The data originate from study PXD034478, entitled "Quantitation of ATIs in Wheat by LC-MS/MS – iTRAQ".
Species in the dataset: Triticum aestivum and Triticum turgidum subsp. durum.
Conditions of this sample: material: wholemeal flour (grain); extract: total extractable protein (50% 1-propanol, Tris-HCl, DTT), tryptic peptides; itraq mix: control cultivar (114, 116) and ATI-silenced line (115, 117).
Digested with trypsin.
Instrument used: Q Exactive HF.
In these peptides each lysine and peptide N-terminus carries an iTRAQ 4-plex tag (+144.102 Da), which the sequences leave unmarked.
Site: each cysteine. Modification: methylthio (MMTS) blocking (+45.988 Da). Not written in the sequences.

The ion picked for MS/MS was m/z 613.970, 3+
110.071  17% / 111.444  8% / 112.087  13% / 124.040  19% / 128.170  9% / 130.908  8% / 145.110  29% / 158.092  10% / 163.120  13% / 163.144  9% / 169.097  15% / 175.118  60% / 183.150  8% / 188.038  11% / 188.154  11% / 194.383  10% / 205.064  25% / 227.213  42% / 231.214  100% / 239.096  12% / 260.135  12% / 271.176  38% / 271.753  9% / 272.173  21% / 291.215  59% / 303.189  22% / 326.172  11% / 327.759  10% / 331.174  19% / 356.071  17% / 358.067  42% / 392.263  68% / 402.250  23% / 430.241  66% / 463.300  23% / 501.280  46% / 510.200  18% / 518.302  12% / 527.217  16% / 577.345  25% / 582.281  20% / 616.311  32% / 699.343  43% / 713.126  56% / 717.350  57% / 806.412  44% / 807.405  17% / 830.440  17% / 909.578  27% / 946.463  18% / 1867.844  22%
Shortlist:
  DAVAN(+0.98)TLGM(+15.99)GGDNATK [confident, 99%]
Calculated monoisotopic mass: 1838.8924 Da | Intensity explained: 42% | Bond coverage: 12 of 15 | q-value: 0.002 | Neutral mass: 1838.888 Da | Residues whose order the peaks leave open: G8-M9, G10-D12
Assigned peaks:
110.071  17% = ? / 111.444  8% = ? / 112.087  13% = ? / 124.040  19% = ? / 128.170  9% = ? / 130.908  8% = ? / 145.110  29% = tag ion / 158.092  10% = ? / 163.120  13% = ? / 163.144  9% = ? / 169.097  15% = ? / 175.118  60% = ? / 183.150  8% = ? / 188.038  11% = ? / 188.154  11% = ? / 194.383  10% = ? / 205.064  25% = ? / 227.213  42% = ? / 231.214  100% = ? / 239.096  12% = ? / 260.135  12% = b1 / 271.176  38% = ? / 271.753  9% = ? / 272.173  21% = ? / 291.215  59% = y1 / 303.189  22% = ? / 326.172  11% = ? / 327.759  10% = ? / 331.174  19% = b2 / 356.071  17% = ? / 358.067  42% = ? / 392.263  68% = y2 / 402.250  23% = a3 / 430.241  66% = b3 / 463.300  23% = y3 / 501.280  46% = b4 / 510.200  18% = ? / 518.302  12% = ? / 527.217  16% = ? / 577.345  25% = y4 / 582.281  20% = ? / 616.311  32% = b5 / 699.343  43% = b6-H2O / 713.126  56% = ? / 717.350  57% = b6 / 806.412  44% = y7 / 807.405  17% = ? / 830.440  17% = b7 / 909.578  27% = ? / 946.463  18% = ? / 1867.844  22% = ?